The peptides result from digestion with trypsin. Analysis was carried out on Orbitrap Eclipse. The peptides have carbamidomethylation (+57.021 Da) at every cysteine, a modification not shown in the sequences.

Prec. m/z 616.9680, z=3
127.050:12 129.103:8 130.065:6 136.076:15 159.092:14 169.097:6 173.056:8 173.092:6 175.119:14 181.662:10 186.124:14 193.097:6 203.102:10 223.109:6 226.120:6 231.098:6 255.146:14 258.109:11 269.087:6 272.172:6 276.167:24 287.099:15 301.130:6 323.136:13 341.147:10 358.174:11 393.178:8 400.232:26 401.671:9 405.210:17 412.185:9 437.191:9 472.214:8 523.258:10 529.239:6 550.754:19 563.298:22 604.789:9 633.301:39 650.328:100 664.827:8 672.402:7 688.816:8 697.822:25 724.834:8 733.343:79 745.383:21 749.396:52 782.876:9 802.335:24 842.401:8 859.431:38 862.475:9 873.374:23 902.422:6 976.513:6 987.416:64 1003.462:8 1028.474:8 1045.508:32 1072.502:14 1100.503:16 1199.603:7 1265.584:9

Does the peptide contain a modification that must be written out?
Yes, record deamidation on N4.

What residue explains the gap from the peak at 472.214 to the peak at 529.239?
For a gap of 57.025, the match is glycine (G), with residue mass 57.021.

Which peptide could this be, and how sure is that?
#1 RAEN(+0.98)GSEGANLVSYGAPR (90%)

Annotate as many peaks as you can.
175.12 y1 +R, 272.17 y2 +P, 400.23 y4 +GA, 563.30 y5 +Y, 650.33 y6 +S, 749.40 y7 +V, 862.48 y8 +L, 976.51 y9 +N, 472.21 b4, 529.24 b5 +G, 802.34 b8 +SEG, 401.67 b8^2, 873.37 b9 +A, 437.19 b9^2, 987.42 b10 +N, 1100.50 b11 +L, 550.75 b11^2, 255.15 y2-NH3, 633.30 y6-NH3, 1072.50 a11, 169.10 int(AP), 173.06 int(N(+0.98)G), 226.12 int(GAP), 258.11 int(EGA), 136.08 Imm-Y

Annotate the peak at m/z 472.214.
m/z 472.214 corresponds to b4, i.e. the first 4 residues (RAEN), charge 1+.

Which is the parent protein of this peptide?
4-hydroxyphenylalkanoate adenylyltransferase (fadD29, P95141), residues 401 to 418.